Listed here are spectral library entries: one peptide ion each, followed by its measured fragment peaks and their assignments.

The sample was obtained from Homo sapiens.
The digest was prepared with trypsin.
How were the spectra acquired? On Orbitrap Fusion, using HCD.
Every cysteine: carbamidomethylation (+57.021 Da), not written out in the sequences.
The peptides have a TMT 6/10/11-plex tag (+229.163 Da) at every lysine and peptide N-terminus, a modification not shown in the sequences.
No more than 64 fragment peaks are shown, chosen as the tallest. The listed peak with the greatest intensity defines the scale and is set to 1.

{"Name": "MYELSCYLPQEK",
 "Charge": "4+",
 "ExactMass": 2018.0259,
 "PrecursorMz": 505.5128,
 "x": [120.0803,133.0424,136.0752,159.0909,183.1488,199.1067,201.1214,213.0330,226.1168,226.2703,230.1697,243.3925,248.0691,249.1594,253.0921,296.1066,311.7163,320.1221,325.7108,333.2179,357.2011,361.2107,365.7186,376.2745,411.1325,419.2502,446.7758,449.2426,458.5774,483.2701,487.3075,496.2942,496.8268,496.9168,508.2339,513.3583,524.2740,547.7934,583.3139,616.3486,618.8320,625.3196,627.3246,633.3743,640.4566,650.4186,652.3265,653.3155,695.3892,730.4271,744.8758,745.3698,766.4002,835.4099,839.3292,853.4349,1013.4611],
 "abundance": [0.069,0.619,0.968,0.228,0.068,0.088,0.058,0.072,0.124,0.382,0.507,0.058,0.359,0.088,0.137,0.221,0.079,0.194,0.083,0.081,0.086,0.392,0.128,0.603,0.149,0.078,0.418,0.088,0.187,0.077,0.205,0.232,0.088,0.573,0.061,0.126,0.577,0.137,0.232,0.286,0.259,0.210,0.058,0.205,0.081,0.192,0.069,1.000,0.069,0.757,0.151,0.154,0.131,0.079,0.081,0.072,0.078],
 "ion": ["","imm C(cam)","imm Y","","","","internal LS","","internal PQ","","intact tag","","internal SC","","","","","","","a1+","y4-NH3++","b1+","y4++","y1+","internal SCY","","","","","","y2-H2O+","","","","","","b2+","","","y3-NH3+","","a3+","y8++","y3+","","","","b3+","","y4+","","","b4+","","","b5+","b6+"]}
Match confidence: confident, 99%

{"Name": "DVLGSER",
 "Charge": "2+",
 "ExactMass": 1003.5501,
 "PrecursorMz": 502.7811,
 "x": [154.0606,157.1071,158.0918,159.1120,173.1488,175.1184,186.1522,187.1067,189.0863,213.1589,217.0811,226.1176,226.2548,227.1014,230.1695,248.1799,252.0958,269.1239,273.2114,275.1900,286.1420,287.1354,304.1588,344.2088,345.1961,356.1545,374.1666,376.2748,413.1761,416.2691,431.1880,444.2639,447.3131,448.2139,458.2399,474.2507,487.7758,493.7779,519.2589,529.3531,544.2679,557.3482,561.2980,614.3692,618.3277,660.3658,673.4081,683.3936,690.3860,701.4011,731.4149,758.3674,775.3936,801.4207,802.4442,812.4246,829.4092,830.4408,832.4213,833.4136,846.4302,848.4388,849.4411,850.4402],
 "abundance": [0.031,0.029,0.261,0.064,0.032,1.000,0.049,0.034,0.030,0.027,0.066,0.028,0.032,0.035,0.325,0.135,0.030,0.083,0.101,0.050,0.030,0.081,0.059,0.037,0.459,0.039,0.048,0.080,0.034,0.141,0.084,0.408,0.069,0.113,0.032,0.041,0.030,0.063,0.034,0.039,0.044,0.242,0.142,0.317,0.074,0.549,0.124,0.109,0.028,0.265,0.042,0.034,0.115,0.028,0.094,0.039,0.030,0.139,0.080,0.030,0.275,0.293,0.411,0.493],
 "ion": ["","y1-H2O+","y1-NH3+","","","y1+","","","internal SE-CO","internal VL","internal SE","","","","intact tag","","","","","","","y2-NH3+","y2+","","b1+","","y3-NH3+","","","a2+","y4-NH3+","b2+","","y4+","","","","precursor-H2O++","","a3+","y5-NH3+","b3+","y5+","b4+","","y6+","a5+","b5-H2O+","","b5+","","","","","a6+","","","b6+","","","","","",""]}
Match confidence: confident, 99%

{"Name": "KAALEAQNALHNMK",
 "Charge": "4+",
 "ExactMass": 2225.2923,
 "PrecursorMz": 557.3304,
 "x": [207.0868,223.1552,226.0816,226.2706,230.1698,243.1096,251.1496,252.1081,280.2180,294.2171,314.1464,315.7389,329.7365,351.2567,365.2516,371.1989,376.2744,379.7111,407.7984,421.7951,452.6046,472.3195,473.3304,486.3170,491.3053,507.3156,513.3390,521.3331,521.8359,530.3503,553.0742,571.8683,574.0015,585.3646,585.8636,604.3276,620.3680,620.8865,621.3579,628.8879,632.3276,634.3748,642.3884,642.8857,655.8953,656.4029,664.4116,664.9028,669.8910,677.9026,678.4053,691.0699,691.3958,712.4369,729.5024,734.9523,741.3902,758.4150,769.3798,842.5879,871.4984,971.6303,1042.6694,1129.6509],
 "abundance": [0.040,0.034,0.031,0.221,0.281,0.050,0.050,0.123,0.040,0.038,0.041,0.043,0.042,0.072,0.135,0.079,0.285,0.230,0.059,0.200,0.044,0.099,0.037,0.710,0.051,0.359,0.032,0.077,0.562,0.240,0.046,0.197,0.031,0.058,0.881,0.092,0.050,0.046,0.786,0.102,0.071,0.081,0.080,1.000,0.031,0.052,0.053,0.033,0.051,0.065,0.569,0.032,0.038,0.040,0.046,0.047,0.035,0.349,0.037,0.037,0.077,0.058,0.066,0.040],
 "ion": ["","internal LH-CO","","","intact tag","internal QN","internal LH","internal HN","","b1++","internal AQN","","b2++","","b3++","y4-NH3++","y1+","y4++","","b4++","","","","b5++","","y2+","","","b6++","","precursor-NH3++++","","b12+++","","b7++","y3-NH3+","","","y3+","","","b8-NH3++","","b8++","","","","","b9-NH3++","","b9++","","","","b3+","b10++","y4-NH3+","y4+","","b4+","y5+","b5+","b6+",""]}
Match confidence: confident, 99%